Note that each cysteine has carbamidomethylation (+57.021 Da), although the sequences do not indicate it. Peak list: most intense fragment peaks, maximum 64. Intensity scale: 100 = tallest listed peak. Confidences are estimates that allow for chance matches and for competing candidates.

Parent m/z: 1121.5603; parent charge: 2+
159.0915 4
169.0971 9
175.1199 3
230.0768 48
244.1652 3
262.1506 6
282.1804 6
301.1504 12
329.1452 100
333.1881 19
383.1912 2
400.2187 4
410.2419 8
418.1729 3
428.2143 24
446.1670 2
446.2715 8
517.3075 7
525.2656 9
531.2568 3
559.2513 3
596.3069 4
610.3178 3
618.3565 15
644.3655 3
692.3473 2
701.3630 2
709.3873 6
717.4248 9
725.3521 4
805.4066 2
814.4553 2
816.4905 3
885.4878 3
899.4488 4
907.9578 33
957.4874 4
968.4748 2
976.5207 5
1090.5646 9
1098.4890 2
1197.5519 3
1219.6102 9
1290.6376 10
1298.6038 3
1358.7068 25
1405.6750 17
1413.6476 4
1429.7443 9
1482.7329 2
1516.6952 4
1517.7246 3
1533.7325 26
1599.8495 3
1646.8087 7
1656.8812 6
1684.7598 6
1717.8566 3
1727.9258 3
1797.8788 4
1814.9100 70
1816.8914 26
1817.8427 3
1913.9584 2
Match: DNVVPAIQDAENCVVTAIASR 0.99
Monoisotopic mass: 2241.1059 Da
Precursor error: +0.0 ppm
Explained intensity: 78%
Backbone bonds with an ion: 19 of 20
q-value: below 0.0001
Peak labels:
169.10,int PA
175.12,y1
230.08,b2
262.15,y2
282.18,int PAI
301.15,a3
329.15,b3
333.19,y3
400.22,a4
410.24,int NVVP
428.21,b4
446.27,y4
517.31,y5
525.27,b5
596.31,b6
618.36,y6
709.39,b7
717.42,y7
816.49,y8
899.45,y17-NH3^2
907.96,y17^2
957.49,y18^2
976.52,y9
1090.56,y10
1219.61,y11
1290.64,y12
1405.68,y13
1516.70,y14-NH3
1533.73,y14
1646.81,y15
1717.86,y16
1797.88,y17-NH3
1814.91,y17
1913.96,y18
Probably mixed in: VAMLTAGGLAPCLSSAVGGLIER (2+, m/z 1122.10): b8 701.36, b10 885.49, y13 1358.71, y14 1429.74, y16 1599.85, y17 1656.88

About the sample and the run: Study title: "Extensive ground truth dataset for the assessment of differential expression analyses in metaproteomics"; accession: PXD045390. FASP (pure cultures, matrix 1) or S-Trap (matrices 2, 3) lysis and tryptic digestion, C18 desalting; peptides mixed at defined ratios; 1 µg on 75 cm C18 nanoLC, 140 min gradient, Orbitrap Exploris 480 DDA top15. Enzymatic digestion was performed using trypsin. The mass spectrometer used was Orbitrap Exploris 480, with HCD as the fragmentation method.